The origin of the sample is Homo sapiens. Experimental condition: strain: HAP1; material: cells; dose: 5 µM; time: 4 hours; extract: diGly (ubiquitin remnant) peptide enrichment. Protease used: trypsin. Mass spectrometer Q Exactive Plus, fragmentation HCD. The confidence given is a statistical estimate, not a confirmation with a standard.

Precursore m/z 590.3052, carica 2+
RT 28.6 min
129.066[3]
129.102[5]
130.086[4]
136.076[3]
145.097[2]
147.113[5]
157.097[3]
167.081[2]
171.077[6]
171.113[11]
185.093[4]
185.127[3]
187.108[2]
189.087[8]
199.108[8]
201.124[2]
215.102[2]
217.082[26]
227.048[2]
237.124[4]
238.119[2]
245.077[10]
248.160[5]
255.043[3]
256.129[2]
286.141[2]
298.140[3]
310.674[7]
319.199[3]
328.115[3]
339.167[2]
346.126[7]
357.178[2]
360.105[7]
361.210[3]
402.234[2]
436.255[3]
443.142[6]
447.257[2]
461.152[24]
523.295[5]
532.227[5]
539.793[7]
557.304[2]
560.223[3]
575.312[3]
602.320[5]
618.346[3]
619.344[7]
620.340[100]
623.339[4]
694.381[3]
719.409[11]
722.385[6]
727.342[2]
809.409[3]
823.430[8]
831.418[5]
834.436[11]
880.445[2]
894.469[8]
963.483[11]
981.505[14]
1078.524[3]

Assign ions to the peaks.
147.113 is y1 | 248.160 is y2 | 319.199 is y3 | 447.257 is y4 | 575.312 is y5 | 722.385 is y6 | 823.430 is y7 | 894.469 is y8 | 981.505 is y9 | 199.108 is b2 | 286.141 is b3 | 357.178 is b4 | 129.102 is y1-18 | 130.086 is y1-17 | 557.304 is y5-18 | 963.483 is y9-18 | 339.167 is b4-18 | 171.113 is a2 | 238.119 is int. PSA-18 | 256.129 is int. PSA

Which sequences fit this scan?
TPSATFQQATK (99%)

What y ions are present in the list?
y1, y2, y3, y4, y5, y6, y7, y8 and y9.